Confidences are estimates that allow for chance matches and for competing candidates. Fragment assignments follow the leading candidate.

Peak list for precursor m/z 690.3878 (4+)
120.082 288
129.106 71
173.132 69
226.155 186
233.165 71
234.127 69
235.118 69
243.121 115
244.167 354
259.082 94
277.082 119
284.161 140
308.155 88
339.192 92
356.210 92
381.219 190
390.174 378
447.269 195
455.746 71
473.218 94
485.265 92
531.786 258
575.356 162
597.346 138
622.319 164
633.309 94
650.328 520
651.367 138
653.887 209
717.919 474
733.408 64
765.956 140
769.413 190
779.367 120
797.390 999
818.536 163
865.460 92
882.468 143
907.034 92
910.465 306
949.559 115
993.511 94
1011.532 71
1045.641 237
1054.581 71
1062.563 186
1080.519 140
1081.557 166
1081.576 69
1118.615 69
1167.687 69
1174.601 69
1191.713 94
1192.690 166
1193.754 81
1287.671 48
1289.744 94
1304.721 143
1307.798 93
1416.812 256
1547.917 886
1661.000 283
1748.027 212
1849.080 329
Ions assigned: y2 (244.167), y3 (381.219), y7 (818.536), y9 (1045.641), y11^2+ (653.887), y12^2+ (717.919), y13 (1547.917), y14 (1661.000), y15 (1748.027), y16 (1849.080), b2 (277.082), b3 (390.174), b5 (650.328), b6 (797.390), b7 (910.465), b8 (1011.532), y2-H2O (226.155), y11-NH3 (1289.744), y13-NH3^2+ (765.956), b6-H2O (779.367), b8-H2O (993.511), internal HP (235.118), F immonium (120.082)
Sequences that fit:
  M[Oxidation]ELFLFLTSILQNFNLKPLVHPK, probability 0.99
Elemental formula: C132H208N30O32S
Theoretical neutral mass: 2757.5292 Da
Precursor error: -2.6 ppm
Matched intensity: 59%
Bond coverage: 14 of 22
Observed mass: 2757.522 Da

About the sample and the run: Proteolysis was carried out with trypsin.